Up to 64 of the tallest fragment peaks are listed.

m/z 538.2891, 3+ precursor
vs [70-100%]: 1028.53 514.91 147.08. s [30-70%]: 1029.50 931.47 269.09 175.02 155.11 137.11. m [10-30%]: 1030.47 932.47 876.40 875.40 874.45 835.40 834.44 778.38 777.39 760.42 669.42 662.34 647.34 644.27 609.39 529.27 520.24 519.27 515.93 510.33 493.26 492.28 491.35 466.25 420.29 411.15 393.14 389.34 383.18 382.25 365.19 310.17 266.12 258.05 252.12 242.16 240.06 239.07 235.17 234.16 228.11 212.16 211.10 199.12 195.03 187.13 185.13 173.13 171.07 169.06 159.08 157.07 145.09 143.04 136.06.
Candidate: SSTATHPPGPAVQLNK[Label:13C(6)15N(2)] (99%)
Calculated monoisotopic mass: 1611.8460 Da
Error: -0.3 ppm
Explained intensity: 59%
Bonds covered: 11 of 15
Protein match: Ribosomal RNA processing protein 1 homolog B (RRP1B, Q14684)
Position in protein: 661-676
Organism: Homo sapiens
Order not shown by the fragments: A4-H6, P10-A11
Fragment assignments:
  1028.53 y10
  147.08 a2
  514.91 y10++
  137.11 y1-H2O
  1029.50 y10 M+1
  175.02 b2
  931.47 y9
  155.11 y1
  269.09 y2
  834.44 y8
  252.12 y2-NH3
  777.39 y7
  493.26 y4-NH3
  932.47 y9 M+1
  382.25 y3
  510.33 y4
  835.40 y8 M+1
  365.19 y3-NH3
  760.42 y7-NH3
  258.05 b3-H2O
  609.39 y5
  466.25 y9++
  389.34 y7++ or y11+++
  669.42 y13++
  662.34 y6-H2O
  778.38 y7 M+1

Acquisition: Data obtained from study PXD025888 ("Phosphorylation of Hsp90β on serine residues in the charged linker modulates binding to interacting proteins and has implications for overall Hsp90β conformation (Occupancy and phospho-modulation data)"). The sample under study is from Homo sapiens. The data come from Orbitrap Fusion. Fragments were measured at unit resolution, so match them within 0.5 m/z.